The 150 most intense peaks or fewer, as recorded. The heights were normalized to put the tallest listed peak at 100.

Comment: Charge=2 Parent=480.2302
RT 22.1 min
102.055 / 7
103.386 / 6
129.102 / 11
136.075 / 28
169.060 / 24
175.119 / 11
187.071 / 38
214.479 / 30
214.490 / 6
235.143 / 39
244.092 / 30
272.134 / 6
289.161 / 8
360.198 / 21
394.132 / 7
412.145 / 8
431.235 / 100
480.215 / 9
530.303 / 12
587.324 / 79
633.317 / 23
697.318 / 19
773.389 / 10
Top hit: EGGEGVAANR
Match confidence: 0.99
Modified residues: none; Formula: C37H62N14O16; Mass error: -1.0 ppm; Matched intensity: 67%; Bonds covered: 8 of 9; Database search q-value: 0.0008; Measured neutral mass: 958.446 Da; Residues the ladder does not order: E1-G2
Peak assignments: 175.119 is y1, 289.161 is y2, 360.198 is y3, 431.235 is y4, 530.303 is y5, 587.324 is y6, 773.389 is y8, 187.071 is b2, 244.092 is b3, 272.134 is y2-NH3, 169.060 is b2-H2O, 412.145 is b5-H2O, 102.055 is a1

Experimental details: Digestion of the proteins employed trypsin. Acquired on Q Exactive HF.